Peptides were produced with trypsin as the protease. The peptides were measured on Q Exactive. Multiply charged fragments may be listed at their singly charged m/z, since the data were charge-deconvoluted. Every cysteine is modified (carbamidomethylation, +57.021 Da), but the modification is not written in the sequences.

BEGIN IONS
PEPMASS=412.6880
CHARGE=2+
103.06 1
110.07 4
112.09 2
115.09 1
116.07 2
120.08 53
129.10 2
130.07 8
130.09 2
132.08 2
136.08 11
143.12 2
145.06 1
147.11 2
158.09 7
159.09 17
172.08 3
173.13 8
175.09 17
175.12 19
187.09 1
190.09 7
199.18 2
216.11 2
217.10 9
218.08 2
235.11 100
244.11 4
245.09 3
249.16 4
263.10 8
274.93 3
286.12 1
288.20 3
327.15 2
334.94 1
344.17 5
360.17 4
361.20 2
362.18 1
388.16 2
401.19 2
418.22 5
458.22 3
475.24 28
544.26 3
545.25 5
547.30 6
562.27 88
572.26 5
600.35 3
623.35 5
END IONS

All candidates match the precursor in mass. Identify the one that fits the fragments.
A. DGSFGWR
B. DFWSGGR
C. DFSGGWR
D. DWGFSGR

It's C: DFSGGWR.

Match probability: 99%
Assigned peaks: {"y1+": 175.12, "y2+": 361.20, "y3+": 418.22, "y4+": 475.24, "y5+": 562.27, "b2+": 263.10, "y1-NH3+": 158.09, "y2-NH3+": 344.17, "y3-NH3+": 401.19, "y4-NH3+": 458.22, "y5-H2O+": 544.26, "y5-NH3+": 545.25, "b2-H2O+": 245.09, "a2+": 235.11, "int(SG)": 145.06, "int(GW-CO)": 216.11, "int(GW)": 244.11, "int(SGGW)": 388.16, "Imm-R-NH3": 112.09, "Imm-F": 120.08, "Imm-W": 159.09}